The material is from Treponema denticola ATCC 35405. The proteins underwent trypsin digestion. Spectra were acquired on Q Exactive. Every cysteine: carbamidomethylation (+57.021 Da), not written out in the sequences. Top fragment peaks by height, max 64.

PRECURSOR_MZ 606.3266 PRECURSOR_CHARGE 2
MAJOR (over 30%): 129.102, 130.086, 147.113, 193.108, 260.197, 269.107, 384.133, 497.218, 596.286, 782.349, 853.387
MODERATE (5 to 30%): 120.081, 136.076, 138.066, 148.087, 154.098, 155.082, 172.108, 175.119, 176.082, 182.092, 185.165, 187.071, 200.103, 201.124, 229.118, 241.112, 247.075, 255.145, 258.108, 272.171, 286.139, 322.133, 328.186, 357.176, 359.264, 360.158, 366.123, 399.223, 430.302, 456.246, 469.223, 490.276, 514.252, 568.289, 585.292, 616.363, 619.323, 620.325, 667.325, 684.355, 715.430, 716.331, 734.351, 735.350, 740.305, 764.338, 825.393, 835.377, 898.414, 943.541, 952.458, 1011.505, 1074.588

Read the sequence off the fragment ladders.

The precursor sits at m/z 606.3266 with charge 2+, so the neutral mass is 1210.639 Da.

Reading from the C-terminal end, the y series starts at water plus a proton (19.018):
y1 147.113: +128.095 = K
y2 260.197: +113.084 = L/I
y3 359.264: +99.067 = V
y4 430.302: +71.038 = A
y(n) 616.363: +186.061 = a gap (could be W, or A + D, or E + G, in either order)
y(n) 715.430: +99.067 = V
y(n) 943.541: +228.111 = a gap (could be D + L/I, or E + V, or M + P, in either order)
y(n) 1074.588: +131.047 = M
From the final y ion to the whole peptide (MH+): 137.06 = H

Starting from a proton (1.007), the b series reads from the N-terminus:
b2 269.107: +268.100 = a gap (could be H + M, in either order)
b3 384.133: +115.026 = D
b4 497.218: +113.085 = L/I
b5 596.286: +99.068 = V
b6 667.325: +71.039 = A
b7 782.349: +115.024 = D
b8 853.387: +71.038 = A
b9 952.458: +99.071 = V
Last b -> MH+ - H2O (whole peptide): 241.18 = a gap (could be K + L/I, in either order)

So the match is HMDIVADAVIK, and its mass works out to 1210.638 Da. These steps cannot tell L from I.

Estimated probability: 0.99
Fragment assignments: y(1)-H2O+ 129.102; y(1)-NH3+ 130.086; y(1)+ 147.113; int AD 187.071; int DI-CO 201.124; int DI 229.118; a(2)+ 241.112; int MD 247.075; int ADA 258.108; y(2)+ 260.197; b(2)+ 269.107; int VAD 286.139; int DIV 328.186; int VADA 357.176; y(3)+ 359.264; int MDI 360.158; b(3)-H2O+ 366.123; b(3)+ 384.133; int DIVA 399.223; y(4)+ 430.302; a(4)+ 469.223; b(4)+ 497.218; a(5)+ 568.289; b(5)+ 596.286; y(6)+ 616.363; b(6)+ 667.325; y(7)+ 715.430; b(7)-H2O+ 764.338; b(7)+ 782.349; a(8)+ 825.393; b(8)-H2O+ 835.377; b(8)+ 853.387; y(9)+ 943.541; b(9)+ 952.458; y(10)+ 1074.588